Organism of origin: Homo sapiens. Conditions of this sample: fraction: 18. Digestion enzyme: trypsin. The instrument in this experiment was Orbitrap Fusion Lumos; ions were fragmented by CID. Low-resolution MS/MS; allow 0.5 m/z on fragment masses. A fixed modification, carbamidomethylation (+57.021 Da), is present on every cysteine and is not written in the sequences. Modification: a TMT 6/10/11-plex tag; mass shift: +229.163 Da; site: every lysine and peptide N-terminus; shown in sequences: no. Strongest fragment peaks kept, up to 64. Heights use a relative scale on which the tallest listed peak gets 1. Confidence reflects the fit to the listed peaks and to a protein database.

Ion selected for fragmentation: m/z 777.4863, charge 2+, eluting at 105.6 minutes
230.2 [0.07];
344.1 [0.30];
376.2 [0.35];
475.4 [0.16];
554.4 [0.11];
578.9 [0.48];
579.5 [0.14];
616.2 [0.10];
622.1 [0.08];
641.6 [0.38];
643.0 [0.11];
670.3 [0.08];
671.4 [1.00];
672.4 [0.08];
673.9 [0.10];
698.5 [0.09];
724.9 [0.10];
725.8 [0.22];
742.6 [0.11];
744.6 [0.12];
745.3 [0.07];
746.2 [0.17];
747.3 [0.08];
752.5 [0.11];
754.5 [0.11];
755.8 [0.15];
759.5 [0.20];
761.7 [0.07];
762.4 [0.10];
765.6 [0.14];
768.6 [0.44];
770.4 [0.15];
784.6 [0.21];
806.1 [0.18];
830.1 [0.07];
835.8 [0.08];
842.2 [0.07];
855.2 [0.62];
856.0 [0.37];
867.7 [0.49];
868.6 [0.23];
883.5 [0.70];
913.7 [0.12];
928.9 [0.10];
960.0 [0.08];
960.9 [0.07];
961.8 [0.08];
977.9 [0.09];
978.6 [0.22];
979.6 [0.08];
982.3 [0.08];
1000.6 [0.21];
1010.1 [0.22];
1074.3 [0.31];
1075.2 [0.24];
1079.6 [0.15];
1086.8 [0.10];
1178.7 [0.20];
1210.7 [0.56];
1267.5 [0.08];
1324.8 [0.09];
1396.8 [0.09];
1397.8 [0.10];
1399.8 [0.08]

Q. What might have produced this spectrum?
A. NPLSELPVVK
ID confidence: confident, 99%
Alternative assignments: n/a

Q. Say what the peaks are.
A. 376.2 is y1, 475.4 is y2, 671.4 is y4, 784.6 is y5, 913.7 is y6, 1000.6 is y7, 1210.7 is y9, 344.1 is b1, 554.4 is b3, 770.4 is b5, 883.5 is b6, 1079.6 is b8, 1178.7 is b9, 752.5 is b5-H2O, 768.6 is prec-H2O^2+, 672.4 is y4 M+1